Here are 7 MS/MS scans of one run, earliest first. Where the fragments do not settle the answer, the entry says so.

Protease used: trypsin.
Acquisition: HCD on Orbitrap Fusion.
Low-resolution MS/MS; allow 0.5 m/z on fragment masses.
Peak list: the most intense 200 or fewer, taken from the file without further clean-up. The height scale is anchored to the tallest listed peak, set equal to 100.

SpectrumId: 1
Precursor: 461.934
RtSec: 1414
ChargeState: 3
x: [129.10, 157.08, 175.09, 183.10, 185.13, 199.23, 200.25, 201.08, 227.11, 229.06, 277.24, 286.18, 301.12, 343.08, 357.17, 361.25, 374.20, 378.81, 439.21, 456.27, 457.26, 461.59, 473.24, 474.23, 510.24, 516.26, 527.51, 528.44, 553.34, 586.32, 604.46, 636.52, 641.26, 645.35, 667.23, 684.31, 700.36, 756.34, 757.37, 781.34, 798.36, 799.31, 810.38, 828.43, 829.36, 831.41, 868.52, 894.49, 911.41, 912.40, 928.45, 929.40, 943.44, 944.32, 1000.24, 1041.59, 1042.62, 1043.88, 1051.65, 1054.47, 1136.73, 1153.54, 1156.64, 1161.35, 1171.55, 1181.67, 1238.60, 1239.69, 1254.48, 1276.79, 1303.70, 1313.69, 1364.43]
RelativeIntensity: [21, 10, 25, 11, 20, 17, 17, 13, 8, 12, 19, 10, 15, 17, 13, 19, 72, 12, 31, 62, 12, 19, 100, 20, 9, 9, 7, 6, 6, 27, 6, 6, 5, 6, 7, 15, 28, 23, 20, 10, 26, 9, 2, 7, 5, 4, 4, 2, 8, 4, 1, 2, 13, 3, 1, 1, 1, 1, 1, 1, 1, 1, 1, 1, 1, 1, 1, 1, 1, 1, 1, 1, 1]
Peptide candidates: {"KGK(carb)VPMNIVAQR": "favoured, 70%", "K(carb)GKVPMNIVAQR": "outside chance, 10%", "(carb)-KGKVPMNIVAQR": "outside chance, 5%"}
Too few site-determining ions to place the modification firmly.
Annotated peaks for the leading candidate: 157.08 [y1-H2O]; 175.09 [y1]; 229.06 [b6^3 or b4^2]; 277.24 [b5^2]; 286.18 [y2-NH3]; 343.08 [b6^2]; 357.17 [b3]; 361.25 [b10^3]; 374.20 [y3]; 439.21 [b4-NH3]; 456.27 [b4 or b8^2]; 473.24 [y4]; 474.23 [y4+i]; 553.34 [b5]; 586.32 [y5]; 667.23 [b6-NH3]; 684.31 [b6]; 700.36 [y6]; 781.34 [b7-NH3]; 798.36 [b7]; 799.31 [b7+i]; 831.41 [y7]; 894.49 [b8-NH3]; 928.45 [y8]

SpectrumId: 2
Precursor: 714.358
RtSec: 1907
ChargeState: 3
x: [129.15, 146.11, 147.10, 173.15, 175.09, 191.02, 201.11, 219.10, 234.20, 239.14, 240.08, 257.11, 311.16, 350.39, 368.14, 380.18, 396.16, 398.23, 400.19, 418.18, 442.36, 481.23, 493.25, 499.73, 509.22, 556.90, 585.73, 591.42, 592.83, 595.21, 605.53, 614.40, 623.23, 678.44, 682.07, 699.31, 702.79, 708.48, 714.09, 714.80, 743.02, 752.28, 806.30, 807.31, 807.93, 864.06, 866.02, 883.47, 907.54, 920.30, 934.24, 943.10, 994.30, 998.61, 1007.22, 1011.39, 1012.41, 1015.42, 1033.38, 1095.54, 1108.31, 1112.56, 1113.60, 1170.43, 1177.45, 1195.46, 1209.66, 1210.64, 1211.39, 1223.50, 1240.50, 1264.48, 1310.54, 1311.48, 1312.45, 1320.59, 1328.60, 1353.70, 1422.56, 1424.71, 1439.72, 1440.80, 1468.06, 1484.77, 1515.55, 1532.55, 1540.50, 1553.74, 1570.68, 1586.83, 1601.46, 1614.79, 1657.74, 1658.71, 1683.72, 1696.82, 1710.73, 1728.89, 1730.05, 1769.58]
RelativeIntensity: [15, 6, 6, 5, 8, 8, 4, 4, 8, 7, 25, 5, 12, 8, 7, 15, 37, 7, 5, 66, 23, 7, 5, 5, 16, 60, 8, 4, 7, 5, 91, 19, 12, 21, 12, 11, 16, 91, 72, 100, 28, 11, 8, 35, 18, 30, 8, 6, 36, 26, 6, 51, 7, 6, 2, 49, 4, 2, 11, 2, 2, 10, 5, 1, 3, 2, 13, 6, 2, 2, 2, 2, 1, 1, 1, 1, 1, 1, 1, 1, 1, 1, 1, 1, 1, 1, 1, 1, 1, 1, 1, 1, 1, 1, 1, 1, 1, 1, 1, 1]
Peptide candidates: {"QQASLEEQN(deam)NDALSPAIRR": "probable, 95%"}
Annotated peaks: 129.15 [b2^2]; 175.09 [y1]; 239.14 [b2-H2O]; 240.08 [b2-NH3]; 257.11 [b2]; 311.16 [b3-NH3]; 350.39 [y6^2]; 398.23 [b4-NH3]; 442.36 [y8^2]; 499.73 [y9^2]; 556.90 [y10^2]; 605.53 [y16^3 or y11-H2O^2]; 614.40 [y11^2]; 623.23 [y17-H2O^3]; 678.44 [y12^2]; 699.31 [y6]; 708.48 [precursor-H2O^3]; 743.02 [y13^2]; 807.31 [y14^2]; 864.06 [y15^2]; 883.47 [y8]; 907.54 [y16^2]; 943.10 [y17^2]; 998.61 [y9]; 1007.22 [y18^2]; 1011.39 [b9-H2O]; 1095.54 [y10-NH3]; 1112.56 [y10]; 1113.60 [y10+i]; 1209.66 [y11-H2O]; 1240.50 [b11-H2O]; 1484.77 [y13]

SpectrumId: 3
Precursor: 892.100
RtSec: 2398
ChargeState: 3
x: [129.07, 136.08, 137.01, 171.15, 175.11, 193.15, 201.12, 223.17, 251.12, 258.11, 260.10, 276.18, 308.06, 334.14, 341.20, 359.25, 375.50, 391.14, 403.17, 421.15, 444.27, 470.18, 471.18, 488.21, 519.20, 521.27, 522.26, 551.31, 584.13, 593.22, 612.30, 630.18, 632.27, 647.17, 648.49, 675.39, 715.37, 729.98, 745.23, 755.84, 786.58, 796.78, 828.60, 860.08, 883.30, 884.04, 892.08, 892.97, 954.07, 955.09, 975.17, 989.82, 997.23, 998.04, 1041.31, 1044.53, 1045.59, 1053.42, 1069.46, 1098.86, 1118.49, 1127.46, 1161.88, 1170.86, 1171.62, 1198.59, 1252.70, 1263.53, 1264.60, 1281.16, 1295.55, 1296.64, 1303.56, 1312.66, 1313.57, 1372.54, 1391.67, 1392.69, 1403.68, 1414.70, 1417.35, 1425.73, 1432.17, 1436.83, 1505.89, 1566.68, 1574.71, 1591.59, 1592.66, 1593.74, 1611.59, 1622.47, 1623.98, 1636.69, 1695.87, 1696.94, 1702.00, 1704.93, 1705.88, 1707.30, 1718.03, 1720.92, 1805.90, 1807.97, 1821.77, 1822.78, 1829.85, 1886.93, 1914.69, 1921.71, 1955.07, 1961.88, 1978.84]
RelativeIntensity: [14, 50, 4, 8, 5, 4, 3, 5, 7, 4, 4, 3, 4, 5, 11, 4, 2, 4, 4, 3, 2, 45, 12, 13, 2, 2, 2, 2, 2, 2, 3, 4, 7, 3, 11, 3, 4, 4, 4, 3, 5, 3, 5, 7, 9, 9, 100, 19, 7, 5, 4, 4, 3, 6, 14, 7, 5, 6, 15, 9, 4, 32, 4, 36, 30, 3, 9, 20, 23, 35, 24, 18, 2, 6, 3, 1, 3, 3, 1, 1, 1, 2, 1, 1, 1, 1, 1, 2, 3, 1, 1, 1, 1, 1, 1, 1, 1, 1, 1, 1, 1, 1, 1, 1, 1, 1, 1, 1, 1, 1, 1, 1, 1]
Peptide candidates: {"IGYSGDSSSDISLKPLN(deam)YEQKDEK": "outside chance, 20%", "IGYSGDSSSDISLKPLNYEQ(deam)KDEK": "outside chance, 10%"}
Too few site-determining ions to place the modification firmly.
Annotated peaks for the leading candidate: 129.07 [y1-H2O]; 136.08 [immonium Y]; 171.15 [b2]; 258.11 [y2-H2O]; 260.10 [y4^2]; 276.18 [y2]; 334.14 [b3]; 391.14 [y3]; 403.17 [b4-H2O]; 421.15 [b4]; 470.18 [y7^2]; 519.20 [y4]; 593.22 [b6]; 630.18 [y5-NH3]; 647.17 [y5]; 796.78 [y13^2]; 998.04 [y17^2]; 1041.31 [y18^2]; 1069.46 [b20-H2O^2]; 1098.86 [y19^2]; 1118.49 [y20-H2O^2]; 1127.46 [y20^2]; 1170.86 [y21^2]; 1252.70 [y22^2]; 1264.60 [y10]; 1281.16 [y23^2]; 1505.89 [y12]; 1574.71 [y13-H2O]; 1592.66 [y13]; 1593.74 [y13+i]

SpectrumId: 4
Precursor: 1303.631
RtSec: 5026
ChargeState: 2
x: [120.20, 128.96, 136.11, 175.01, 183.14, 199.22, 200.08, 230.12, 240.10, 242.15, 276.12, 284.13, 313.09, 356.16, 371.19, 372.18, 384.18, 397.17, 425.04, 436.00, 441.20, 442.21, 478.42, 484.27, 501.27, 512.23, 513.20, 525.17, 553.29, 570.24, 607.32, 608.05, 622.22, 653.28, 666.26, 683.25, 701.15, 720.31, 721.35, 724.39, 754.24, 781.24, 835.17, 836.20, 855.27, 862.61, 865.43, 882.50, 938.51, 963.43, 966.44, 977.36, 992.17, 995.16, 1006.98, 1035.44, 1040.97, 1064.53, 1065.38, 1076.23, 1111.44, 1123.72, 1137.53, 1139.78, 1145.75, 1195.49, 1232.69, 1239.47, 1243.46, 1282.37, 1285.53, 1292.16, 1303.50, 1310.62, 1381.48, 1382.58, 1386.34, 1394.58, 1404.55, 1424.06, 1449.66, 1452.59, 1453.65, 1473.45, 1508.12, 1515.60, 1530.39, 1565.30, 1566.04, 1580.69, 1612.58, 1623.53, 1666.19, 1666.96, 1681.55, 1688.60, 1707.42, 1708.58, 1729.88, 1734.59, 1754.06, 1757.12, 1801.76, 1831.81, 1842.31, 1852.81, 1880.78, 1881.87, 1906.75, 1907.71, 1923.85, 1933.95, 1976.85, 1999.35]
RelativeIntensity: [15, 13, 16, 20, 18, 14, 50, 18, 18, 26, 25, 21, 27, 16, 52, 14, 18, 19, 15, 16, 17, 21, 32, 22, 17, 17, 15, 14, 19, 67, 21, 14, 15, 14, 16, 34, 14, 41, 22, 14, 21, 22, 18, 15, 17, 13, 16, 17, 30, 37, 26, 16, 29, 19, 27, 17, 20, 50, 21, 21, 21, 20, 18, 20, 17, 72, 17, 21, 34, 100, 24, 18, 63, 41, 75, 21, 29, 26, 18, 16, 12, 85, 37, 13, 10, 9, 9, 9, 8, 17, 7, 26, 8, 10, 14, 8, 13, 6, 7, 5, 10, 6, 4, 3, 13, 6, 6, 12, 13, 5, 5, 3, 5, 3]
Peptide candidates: {"AQLQEIAQTK(carb)AADMTGADIEAMTR": "probable, 90%"}
Annotated peaks: 175.01 [y1]; 183.14 [b2-NH3]; 200.08 [b2]; 276.12 [y2]; 313.09 [b3]; 441.20 [b4]; 478.42 [y4]; 553.29 [b5-NH3]; 570.24 [b5]; 607.32 [y5]; 666.26 [b6-NH3]; 683.25 [b6]; 720.31 [y6]; 721.35 [y6+i]; 754.24 [b7]; 835.17 [y7]; 865.43 [b8-NH3]; 882.50 [b8]; 963.43 [y9]; 966.44 [b9-NH3]; 1064.53 [y10]; 1065.38 [y10+i]; 1137.53 [b10-NH3]; 1195.49 [y11]; 1310.62 [y12]; 1381.48 [y13]; 1382.58 [y13+i]; 1394.58 [b13-NH3]; 1452.59 [y14]; 1453.65 [y14+i]; 1623.53 [y15]; 1852.81 [y17]; 1906.75 [y18-NH3]; 1907.71 [y18-NH3+i]; 1923.85 [y18]

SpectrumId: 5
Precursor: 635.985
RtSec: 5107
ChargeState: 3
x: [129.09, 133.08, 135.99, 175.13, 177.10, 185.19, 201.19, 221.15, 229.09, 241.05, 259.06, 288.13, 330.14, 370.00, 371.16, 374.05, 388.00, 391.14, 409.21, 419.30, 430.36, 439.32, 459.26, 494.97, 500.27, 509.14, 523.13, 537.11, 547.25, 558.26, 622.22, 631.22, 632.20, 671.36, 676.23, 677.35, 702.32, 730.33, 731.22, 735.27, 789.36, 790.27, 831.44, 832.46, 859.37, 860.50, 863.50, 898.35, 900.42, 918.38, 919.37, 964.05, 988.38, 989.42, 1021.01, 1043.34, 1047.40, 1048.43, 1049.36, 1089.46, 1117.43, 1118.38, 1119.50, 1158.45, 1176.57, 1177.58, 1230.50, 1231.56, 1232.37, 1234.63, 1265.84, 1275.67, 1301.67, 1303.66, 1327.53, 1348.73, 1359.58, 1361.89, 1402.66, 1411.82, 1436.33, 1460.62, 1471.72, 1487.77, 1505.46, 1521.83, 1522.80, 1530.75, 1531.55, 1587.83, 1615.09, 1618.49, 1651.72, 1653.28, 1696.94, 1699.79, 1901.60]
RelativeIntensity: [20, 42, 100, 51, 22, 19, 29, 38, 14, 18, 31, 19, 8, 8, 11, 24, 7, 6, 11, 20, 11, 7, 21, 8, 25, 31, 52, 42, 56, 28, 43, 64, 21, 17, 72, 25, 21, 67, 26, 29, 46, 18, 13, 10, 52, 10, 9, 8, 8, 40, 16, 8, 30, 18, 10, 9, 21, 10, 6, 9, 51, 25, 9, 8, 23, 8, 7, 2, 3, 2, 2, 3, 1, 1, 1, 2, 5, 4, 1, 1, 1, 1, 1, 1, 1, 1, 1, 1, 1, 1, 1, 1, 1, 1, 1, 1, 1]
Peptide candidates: unknown

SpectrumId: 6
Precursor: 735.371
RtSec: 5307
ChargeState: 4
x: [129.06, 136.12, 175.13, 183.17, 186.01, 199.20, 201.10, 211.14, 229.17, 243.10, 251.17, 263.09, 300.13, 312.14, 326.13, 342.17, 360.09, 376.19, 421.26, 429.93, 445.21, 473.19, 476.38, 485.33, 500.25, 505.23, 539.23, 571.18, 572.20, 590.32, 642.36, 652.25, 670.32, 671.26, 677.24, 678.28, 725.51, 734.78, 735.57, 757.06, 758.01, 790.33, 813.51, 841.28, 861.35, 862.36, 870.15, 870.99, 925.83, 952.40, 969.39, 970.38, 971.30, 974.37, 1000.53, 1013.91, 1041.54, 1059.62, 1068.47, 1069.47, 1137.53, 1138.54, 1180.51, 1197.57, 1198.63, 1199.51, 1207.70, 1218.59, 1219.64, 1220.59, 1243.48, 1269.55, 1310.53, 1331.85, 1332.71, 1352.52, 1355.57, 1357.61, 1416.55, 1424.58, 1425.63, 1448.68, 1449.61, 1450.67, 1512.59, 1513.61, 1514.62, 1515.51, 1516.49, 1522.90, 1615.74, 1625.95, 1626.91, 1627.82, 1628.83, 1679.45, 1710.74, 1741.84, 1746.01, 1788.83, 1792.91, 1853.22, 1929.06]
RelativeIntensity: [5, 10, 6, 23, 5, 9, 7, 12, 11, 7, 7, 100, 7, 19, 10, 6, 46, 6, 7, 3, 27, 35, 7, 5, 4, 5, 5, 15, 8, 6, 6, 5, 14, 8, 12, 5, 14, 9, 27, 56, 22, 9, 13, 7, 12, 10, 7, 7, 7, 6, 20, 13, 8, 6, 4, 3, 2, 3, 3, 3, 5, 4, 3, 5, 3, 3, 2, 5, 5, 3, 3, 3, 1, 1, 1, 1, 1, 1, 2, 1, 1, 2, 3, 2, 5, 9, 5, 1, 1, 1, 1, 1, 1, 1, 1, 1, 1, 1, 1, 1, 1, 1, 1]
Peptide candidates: {"DRPMAVDGKVEILPMM(ox)YLALSYDHR selected as M+2": "favoured, 70%", "DRPMAVDGKVEILPM(ox)MYLALSYDHR selected as M+2": "outside chance, 25%"}
Too few site-determining ions to place the modification firmly.
Annotated peaks for the leading candidate: 136.12 [immonium Y]; 175.13 [y1]; 312.14 [y2]; 500.25 [b4]; 571.18 [b5]; 590.32 [y4]; 652.25 [b6-H2O]; 670.32 [b6]; 677.24 [y5]; 678.28 [y5+i]; 757.06 [y12^2]; 790.33 [y6]; 813.51 [y13^2]; 861.35 [y7]; 952.40 [b9-H2O]; 974.37 [y8]; 1041.54 [a10]; 1137.53 [y9]; 1180.51 [b11-H2O]; 1512.59 [y12]

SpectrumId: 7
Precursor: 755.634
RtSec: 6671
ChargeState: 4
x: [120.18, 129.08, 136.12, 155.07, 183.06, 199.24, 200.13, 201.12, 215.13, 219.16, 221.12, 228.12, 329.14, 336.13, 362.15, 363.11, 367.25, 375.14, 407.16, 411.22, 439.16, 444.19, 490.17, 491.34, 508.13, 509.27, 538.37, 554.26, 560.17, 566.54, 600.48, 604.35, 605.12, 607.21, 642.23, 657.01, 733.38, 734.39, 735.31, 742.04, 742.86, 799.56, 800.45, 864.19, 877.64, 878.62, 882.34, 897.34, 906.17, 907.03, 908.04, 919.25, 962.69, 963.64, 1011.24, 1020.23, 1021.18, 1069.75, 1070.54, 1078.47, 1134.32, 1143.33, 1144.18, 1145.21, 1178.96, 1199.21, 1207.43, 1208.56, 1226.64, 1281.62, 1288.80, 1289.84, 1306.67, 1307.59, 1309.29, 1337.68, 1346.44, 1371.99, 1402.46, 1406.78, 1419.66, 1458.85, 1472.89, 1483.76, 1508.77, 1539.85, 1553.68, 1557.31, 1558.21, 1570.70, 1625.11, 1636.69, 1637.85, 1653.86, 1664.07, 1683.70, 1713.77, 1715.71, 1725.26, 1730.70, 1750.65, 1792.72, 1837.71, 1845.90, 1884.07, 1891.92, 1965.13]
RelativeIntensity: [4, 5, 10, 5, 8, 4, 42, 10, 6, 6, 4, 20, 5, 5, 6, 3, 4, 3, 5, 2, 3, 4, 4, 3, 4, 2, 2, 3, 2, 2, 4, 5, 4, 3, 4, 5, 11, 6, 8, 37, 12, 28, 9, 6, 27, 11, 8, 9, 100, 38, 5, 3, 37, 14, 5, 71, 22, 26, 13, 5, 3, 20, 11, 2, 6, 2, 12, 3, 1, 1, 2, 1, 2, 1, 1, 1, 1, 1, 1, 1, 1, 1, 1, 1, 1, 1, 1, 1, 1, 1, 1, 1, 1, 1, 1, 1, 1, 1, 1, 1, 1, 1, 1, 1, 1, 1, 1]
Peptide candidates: {"NLTDYGAFVDLGGVDGLLHITDMAWK(ac)R": "uncertain, 45%"}
Annotated peaks: 120.18 [immonium F]; 136.12 [immonium Y]; 200.13 [a2]; 228.12 [b2]; 329.14 [b3]; 367.25 [y5^2]; 444.19 [b4]; 566.54 [y14^3]; 600.48 [y9^2]; 607.21 [b5]; 642.23 [y17^3]; 657.01 [y10^2]; 733.38 [y5]; 734.39 [y5+i]; 735.31 [b7]; 742.04 [y12^2]; 799.56 [y13^2]; 877.64 [y15^2]; 882.34 [b8]; 897.34 [y16-H2O^2 or y16-NH3^2]; 906.17 [y16^2]; 962.69 [y17^2]; 1011.24 [y18-H2O^2]; 1020.23 [y18^2]; 1069.75 [y19^2]; 1078.47 [b10-H2O]; 1143.33 [y20^2]; 1178.96 [y21^2]; 1207.43 [y22^2]